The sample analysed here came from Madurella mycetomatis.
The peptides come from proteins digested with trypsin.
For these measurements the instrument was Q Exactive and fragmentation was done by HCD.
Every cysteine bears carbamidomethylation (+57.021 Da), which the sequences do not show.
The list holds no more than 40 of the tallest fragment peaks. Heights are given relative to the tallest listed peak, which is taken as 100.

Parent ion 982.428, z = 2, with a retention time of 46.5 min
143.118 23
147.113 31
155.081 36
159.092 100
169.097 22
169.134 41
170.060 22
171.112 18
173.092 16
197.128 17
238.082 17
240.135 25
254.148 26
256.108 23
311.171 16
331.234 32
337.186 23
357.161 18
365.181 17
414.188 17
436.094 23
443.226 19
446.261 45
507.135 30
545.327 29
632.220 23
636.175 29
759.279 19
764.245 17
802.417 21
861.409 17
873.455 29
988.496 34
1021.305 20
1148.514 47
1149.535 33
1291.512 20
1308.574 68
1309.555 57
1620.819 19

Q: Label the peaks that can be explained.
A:
* 147.113 = y1 +K
* 331.234 = y3 +AL
* 446.261 = y4 +D
* 545.327 = y5 +V
* 802.417 = y7 +EQ
* 873.455 = y8 +A
* 988.496 = y9 +D
* 1148.514 = y10 +C
* 1308.574 = y11 +C
* 1291.512 = y11-NH3
* 256.108 = b2-H2O
* 155.081 = internal-GP
* 169.134 = internal-PV-CO
* 197.128 = internal-PV
* 254.148 = internal-GPV
* 357.161 = internal-PVC
* 436.094 = internal-CCD
* 507.135 = internal-CCDA
* 632.220 = internal-PVCCD
* 159.092 = immonium W

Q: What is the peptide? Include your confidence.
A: WSEGPVCCDAEQVDALK
P(correct): 0.99